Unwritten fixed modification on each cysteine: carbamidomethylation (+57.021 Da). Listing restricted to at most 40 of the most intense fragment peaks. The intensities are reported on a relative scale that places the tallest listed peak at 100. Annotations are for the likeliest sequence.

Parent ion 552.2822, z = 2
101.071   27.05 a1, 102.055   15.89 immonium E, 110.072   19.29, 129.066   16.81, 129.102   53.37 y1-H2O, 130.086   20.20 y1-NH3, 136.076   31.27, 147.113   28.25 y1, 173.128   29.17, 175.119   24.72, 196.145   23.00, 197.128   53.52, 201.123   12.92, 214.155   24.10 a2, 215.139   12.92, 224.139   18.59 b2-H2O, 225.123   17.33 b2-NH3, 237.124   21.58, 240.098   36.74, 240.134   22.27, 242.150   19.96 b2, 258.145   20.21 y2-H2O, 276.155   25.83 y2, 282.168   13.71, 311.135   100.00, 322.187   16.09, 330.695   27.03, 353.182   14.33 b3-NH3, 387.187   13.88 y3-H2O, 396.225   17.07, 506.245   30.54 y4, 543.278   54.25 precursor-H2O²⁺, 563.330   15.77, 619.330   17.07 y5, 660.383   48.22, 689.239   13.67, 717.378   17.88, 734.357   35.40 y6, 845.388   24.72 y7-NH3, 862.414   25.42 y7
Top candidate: QLQDLTEEK (99%)
PTMs: none
Chemical formula: C46H78N12O19
Error: -0.7 ppm
Bond coverage: 6 of 8
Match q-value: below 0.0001
From protein: ERC protein 2 (ERC2, O15083)
Location: 512-520
Species: Homo sapiens
Neutral mass: 1102.550 Da
Order not shown by the fragments: Q1-L2, T6-E7

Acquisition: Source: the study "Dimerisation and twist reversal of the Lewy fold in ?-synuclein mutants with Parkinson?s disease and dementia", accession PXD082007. Sample from Homo sapiens. Recorded for this sample: material: brain; extract: sarkosyl-insoluble fraction; clinical group: Parkinson's disease; method: label-free LC-MS/MS, Q Exactive Plus. Peptides were produced with trypsin as the protease. Ion dissociation was performed by HCD.